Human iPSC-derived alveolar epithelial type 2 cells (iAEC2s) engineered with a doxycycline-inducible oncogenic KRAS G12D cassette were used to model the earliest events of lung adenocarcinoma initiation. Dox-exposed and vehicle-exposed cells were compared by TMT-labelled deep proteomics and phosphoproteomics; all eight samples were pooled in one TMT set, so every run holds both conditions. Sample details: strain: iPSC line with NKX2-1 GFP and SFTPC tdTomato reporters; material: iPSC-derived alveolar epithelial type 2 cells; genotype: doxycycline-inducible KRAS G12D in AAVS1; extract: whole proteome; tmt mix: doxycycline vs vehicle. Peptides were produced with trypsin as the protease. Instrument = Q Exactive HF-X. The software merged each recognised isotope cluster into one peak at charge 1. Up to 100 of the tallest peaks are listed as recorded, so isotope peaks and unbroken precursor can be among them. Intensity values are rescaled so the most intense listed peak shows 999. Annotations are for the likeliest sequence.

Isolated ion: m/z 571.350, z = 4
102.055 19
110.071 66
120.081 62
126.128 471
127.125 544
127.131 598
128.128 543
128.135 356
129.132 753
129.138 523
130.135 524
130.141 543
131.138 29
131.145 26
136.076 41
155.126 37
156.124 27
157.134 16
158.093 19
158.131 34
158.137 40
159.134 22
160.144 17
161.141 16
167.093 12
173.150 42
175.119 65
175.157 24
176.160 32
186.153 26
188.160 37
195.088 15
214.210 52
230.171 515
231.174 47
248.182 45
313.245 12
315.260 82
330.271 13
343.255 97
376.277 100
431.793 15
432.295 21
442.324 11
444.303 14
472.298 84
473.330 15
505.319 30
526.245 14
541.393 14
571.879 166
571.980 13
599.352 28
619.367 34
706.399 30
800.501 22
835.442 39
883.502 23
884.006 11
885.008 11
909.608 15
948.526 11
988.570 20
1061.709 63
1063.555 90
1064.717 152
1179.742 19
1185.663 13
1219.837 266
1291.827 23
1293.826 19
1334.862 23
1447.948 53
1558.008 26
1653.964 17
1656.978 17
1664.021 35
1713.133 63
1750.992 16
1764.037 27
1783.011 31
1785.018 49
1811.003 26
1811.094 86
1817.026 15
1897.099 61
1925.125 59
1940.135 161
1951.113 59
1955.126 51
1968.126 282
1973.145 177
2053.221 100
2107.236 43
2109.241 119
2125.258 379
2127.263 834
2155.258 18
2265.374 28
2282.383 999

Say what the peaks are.
376.28 -> y1; 505.32 -> y2; 431.79 -> y3++; 1219.84 -> y4; 1334.86 -> y5; 1447.95 -> y6; 1664.02 -> y8; 1811.09 -> y9; 1940.14 -> y10; 343.26 -> b1; 472.30 -> b2; 619.37 -> b3; 706.40 -> b4; 835.44 -> b5; 948.53 -> b6; 1063.56 -> b7; 315.26 -> a1; 444.30 -> a2; 2282.38 -> parent; 102.06 -> Imm-E; 120.08 -> Imm-F; 230.17 -> intact tag; 126.13 -> tag reporter; 127.13 -> tag reporter; 127.13 -> tag reporter; 128.13 -> tag reporter; 128.14 -> tag reporter; 129.13 -> tag reporter; 129.14 -> tag reporter; 130.14 -> tag reporter; 130.14 -> tag reporter; 131.14 -> tag reporter; 131.15 -> tag reporter; 231.17 -> intact tag isotope

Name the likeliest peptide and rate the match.
[TMT6plex]-IEFSELDK[TMT6plex]K[TMT6plex]EK[TMT6plex]
Match probability: 99%

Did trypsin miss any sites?
2 found, after K8 and K9.

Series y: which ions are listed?
y1, y2, y3, y4, y5, y6, y8, y9 and y10.